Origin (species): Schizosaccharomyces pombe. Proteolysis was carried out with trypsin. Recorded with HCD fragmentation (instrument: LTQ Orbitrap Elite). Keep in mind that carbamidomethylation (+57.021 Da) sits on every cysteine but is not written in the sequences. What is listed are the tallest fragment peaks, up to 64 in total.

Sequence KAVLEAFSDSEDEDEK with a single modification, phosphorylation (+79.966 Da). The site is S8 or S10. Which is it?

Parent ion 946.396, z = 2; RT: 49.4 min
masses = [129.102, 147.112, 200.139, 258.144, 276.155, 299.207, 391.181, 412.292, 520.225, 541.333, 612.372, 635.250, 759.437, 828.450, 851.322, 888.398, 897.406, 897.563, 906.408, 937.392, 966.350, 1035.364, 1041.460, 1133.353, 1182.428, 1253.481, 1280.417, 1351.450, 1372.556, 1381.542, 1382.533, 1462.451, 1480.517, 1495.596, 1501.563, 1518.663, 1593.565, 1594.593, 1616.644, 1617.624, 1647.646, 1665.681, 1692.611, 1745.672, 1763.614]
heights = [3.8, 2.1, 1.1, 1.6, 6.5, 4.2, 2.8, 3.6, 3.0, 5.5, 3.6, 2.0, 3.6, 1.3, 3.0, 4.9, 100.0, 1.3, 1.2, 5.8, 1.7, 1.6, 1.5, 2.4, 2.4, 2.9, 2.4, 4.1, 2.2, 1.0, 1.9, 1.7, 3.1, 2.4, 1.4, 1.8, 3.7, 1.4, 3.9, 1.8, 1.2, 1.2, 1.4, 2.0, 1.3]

KAVLEAFS[Phospho]DSEDEDEK, with S8 as the site. For y7 at 851.322, y8 at 966.350 and b9 at 1041.460, S8 gives a match and placement on S10 gives none.

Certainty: firm
Assigned peaks:
129.10  y1-H2O
147.11  y1
200.14  b2
258.14  y2-H2O
276.16  y2
299.21  b3
391.18  y3
412.29  b4
520.23  y4
541.33  b5
612.37  b6
635.25  y5
759.44  b7
828.45  b8-H3PO4
851.32  y7
897.41  prec-H3PO4^2
937.39  prec-H2O^2
966.35  y8
1035.36  y9-H3PO4
1041.46  b9
1133.35  y9
1182.43  y10-H3PO4
1253.48  y11-H3PO4
1280.42  y10
1351.45  y11
1372.56  b12
1382.53  y12-H3PO4
1495.60  y13-H3PO4
1518.66  b14-H3PO4
1593.57  y13
1616.64  b14
1745.67  b15